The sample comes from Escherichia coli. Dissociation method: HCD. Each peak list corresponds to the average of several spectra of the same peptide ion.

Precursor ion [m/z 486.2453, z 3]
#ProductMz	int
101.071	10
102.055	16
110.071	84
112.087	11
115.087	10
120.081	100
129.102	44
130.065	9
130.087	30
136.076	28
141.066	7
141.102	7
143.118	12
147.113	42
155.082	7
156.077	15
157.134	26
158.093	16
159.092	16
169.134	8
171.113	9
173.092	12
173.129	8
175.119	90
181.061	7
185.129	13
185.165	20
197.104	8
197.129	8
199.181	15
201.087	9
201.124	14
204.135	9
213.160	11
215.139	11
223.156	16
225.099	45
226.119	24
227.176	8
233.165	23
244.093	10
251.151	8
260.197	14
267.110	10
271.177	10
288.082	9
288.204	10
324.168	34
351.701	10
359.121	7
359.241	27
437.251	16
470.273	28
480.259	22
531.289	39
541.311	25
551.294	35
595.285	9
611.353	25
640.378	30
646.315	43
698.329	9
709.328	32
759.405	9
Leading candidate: SHVINM(+15.99)LDGDALR
Match confidence: high, 99%
Calculated monoisotopic mass: 1455.7140 Da | Matched intensity: 39% | From protein: Formate-dependent phosphoribosylglycinamide formyltransferase (purT, P33221)
Assignments: 175.119 y(1); 288.204 y(2); 359.241 y(3); 531.289 y(5); 646.315 y(6); 759.405 y(7); 225.099 b(2); 324.168 b(3); 437.251 b(4); 551.294 b(5); 698.329 b(6); 158.093 y(1)-NH3; 271.177 y(2)-NH3; 197.104 a(2); 244.093 int(GDA); 288.082 int(DGD); 359.121 int(DGDA); 110.071 H immonium; 112.087 R-NH3 immonium